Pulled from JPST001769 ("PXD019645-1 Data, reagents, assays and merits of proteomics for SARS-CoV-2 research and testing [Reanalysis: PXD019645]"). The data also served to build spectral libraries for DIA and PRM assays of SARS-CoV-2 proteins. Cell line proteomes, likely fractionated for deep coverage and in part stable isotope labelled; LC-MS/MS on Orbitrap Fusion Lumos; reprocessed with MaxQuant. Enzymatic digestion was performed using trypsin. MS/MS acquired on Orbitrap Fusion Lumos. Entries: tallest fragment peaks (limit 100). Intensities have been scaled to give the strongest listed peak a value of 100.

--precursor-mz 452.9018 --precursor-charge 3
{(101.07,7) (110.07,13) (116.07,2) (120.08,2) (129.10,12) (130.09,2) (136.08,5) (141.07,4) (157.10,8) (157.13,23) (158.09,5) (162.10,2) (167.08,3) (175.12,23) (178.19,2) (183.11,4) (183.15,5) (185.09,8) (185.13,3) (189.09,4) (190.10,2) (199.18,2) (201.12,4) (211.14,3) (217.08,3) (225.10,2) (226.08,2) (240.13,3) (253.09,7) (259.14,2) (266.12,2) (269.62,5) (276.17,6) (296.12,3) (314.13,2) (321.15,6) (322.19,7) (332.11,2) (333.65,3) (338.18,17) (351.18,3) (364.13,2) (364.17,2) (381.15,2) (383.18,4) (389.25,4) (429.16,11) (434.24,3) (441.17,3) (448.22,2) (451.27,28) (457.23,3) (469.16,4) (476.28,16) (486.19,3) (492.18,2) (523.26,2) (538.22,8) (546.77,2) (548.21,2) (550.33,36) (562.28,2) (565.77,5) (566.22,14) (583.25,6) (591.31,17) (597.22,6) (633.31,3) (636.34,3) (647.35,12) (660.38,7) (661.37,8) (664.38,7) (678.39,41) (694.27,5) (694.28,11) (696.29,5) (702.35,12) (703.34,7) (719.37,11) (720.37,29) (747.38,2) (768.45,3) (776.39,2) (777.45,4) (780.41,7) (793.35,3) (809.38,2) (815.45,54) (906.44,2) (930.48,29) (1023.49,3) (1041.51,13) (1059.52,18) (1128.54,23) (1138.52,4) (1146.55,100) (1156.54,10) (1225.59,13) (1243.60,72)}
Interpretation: IPSEDHQVLYR [almost certain, 99%]
PTMs: none; Elemental formula: C60H93N17O19; Mass error: +0.2 ppm; Neutral mass: 1355.684 Da; Stretches of unproven order: none
Peaks accounted for: 175.12 -> y1, 338.18 -> y2, 451.27 -> y3, 550.33 -> y4, 678.39 -> y5, 815.45 -> y6, 930.48 -> y7, 1059.52 -> y8, 1146.55 -> y9, 1243.60 -> y10, 211.14 -> b2, 906.44 -> b8, 158.09 -> y1-NH3, 321.15 -> y2-NH3, 434.24 -> y3-NH3, 661.37 -> y5-NH3, 457.23 -> y7-NH3²⁺, 1041.51 -> y8-H2O, 1128.54 -> y9-H2O, 1225.59 -> y10-H2O, 183.15 -> a2, 157.10 -> internal PS-CO, 167.08 -> internal PS-H2O, 185.09 -> internal PS, 189.09 -> internal SE-CO, 217.08 -> internal SE, 225.10 -> internal DH-CO, 253.09 -> internal DH, 266.12 -> internal HQ, 296.12 -> internal PSE-H2O, 314.13 -> internal PSE, 332.11 -> internal SED, 381.15 -> internal DHQ, 429.16 -> internal PSED, 469.16 -> internal SEDH, 566.22 -> internal PSEDH, 694.28 -> internal PSEDHQ, 101.07 -> imm Q, 110.07 -> imm H, 136.08 -> imm Y